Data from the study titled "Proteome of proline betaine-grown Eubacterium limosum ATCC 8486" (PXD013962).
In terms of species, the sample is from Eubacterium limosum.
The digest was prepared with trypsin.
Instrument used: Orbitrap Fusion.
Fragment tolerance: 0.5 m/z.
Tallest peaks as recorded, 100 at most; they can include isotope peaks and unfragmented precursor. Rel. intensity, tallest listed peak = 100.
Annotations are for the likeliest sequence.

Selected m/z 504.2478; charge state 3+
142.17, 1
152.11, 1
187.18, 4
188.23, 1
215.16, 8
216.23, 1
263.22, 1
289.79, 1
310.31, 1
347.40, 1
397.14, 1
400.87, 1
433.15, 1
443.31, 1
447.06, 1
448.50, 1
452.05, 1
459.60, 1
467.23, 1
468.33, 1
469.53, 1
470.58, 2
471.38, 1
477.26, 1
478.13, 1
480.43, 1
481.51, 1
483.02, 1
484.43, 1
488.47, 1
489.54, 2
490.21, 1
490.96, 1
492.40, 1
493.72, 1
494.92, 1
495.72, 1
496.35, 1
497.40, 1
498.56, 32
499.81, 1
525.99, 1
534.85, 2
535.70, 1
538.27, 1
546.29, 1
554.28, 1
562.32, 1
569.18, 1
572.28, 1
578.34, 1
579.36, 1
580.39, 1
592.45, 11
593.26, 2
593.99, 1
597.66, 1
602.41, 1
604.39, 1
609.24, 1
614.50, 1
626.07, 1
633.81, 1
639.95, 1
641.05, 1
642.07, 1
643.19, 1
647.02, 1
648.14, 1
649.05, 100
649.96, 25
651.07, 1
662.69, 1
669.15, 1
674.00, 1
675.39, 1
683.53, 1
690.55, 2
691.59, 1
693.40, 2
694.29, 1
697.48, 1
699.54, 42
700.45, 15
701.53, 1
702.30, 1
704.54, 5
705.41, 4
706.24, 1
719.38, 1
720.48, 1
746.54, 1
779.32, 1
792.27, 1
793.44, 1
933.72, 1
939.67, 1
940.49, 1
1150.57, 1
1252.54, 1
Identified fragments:
| m/z | ion |
|---|---|
| 592.45 | y9++ |
| 649.05 | y10++ +I |
| 699.54 | y11++ +T |
| 215.16 | b2 +IT |
| 690.55 | y11-H2O++ |
| 187.18 | a2 |
| 498.56 | p-H2O+++ |
Best candidate: ITIDEFVDMYHK
Confidence: very strong, 99%
Competing matches: none found
Modifications: none; Chemical formula: C69H103N15O21S; Backbone bonds with an ion: 3 of 11; Order taken from the database: D4-K12